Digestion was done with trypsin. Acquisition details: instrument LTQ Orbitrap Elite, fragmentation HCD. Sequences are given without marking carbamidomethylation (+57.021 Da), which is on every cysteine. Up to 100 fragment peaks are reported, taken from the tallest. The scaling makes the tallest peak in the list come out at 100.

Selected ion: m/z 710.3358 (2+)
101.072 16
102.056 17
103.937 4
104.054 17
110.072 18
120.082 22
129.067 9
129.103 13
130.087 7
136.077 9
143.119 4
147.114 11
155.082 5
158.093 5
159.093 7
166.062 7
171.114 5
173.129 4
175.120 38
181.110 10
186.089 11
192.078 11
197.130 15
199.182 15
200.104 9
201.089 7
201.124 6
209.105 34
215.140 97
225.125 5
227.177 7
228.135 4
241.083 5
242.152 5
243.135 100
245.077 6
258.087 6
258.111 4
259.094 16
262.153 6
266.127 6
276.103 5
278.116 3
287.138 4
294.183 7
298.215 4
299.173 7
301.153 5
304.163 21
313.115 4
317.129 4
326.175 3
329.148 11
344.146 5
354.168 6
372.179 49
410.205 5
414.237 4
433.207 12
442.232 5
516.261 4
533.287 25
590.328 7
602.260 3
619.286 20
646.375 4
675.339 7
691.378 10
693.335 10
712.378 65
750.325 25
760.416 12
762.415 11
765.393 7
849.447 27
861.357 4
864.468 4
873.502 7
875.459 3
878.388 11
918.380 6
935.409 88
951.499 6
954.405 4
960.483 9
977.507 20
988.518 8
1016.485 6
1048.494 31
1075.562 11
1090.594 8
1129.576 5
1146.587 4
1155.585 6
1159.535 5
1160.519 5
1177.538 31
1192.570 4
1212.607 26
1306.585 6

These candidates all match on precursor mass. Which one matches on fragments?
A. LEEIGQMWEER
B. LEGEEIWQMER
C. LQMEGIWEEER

Option: A; peptide: LEEIGQMWEER.

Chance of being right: 99%
Explained peaks: 101.072 Imm-Q | 102.056 Imm-E | 104.054 Imm-M | 143.119 int(IG-CO) | 158.093 y1-NH3 | 159.093 Imm-W | 171.114 int(IG) | 175.120 y1 | 186.089 int(GQ) | 215.140 a2 | 225.125 b2-H2O | 241.083 int(EE-H2O) | 243.135 b2 | 259.094 int(EE) | 287.138 y2-NH3 | 299.173 int(IGQ) | 304.163 y2 | 317.129 int(GQM) | 354.168 b3-H2O | 372.179 b3 | 433.207 y3 | 602.260 y4-NH3 | 619.286 y4 | 750.325 y5 | 861.357 y6-NH3 | 878.388 y6 | 918.380 y7-NH3 | 935.409 y7 | 1048.494 y8 | 1159.535 y9-H2O | 1160.519 y9-NH3 | 1177.538 y9 | 1306.585 y10
Probable second peptide in the scan: AGAELQSATSAAVSR, charge 2, m/z 709.87; its peaks: 129.067 b2 | 200.104 b3 | 262.153 y2 | 329.148 b4 | 442.232 b5 | 590.328 y6 | 691.378 y7 | 762.415 y8 | 849.447 y9 | 977.507 y10 | 1090.594 y11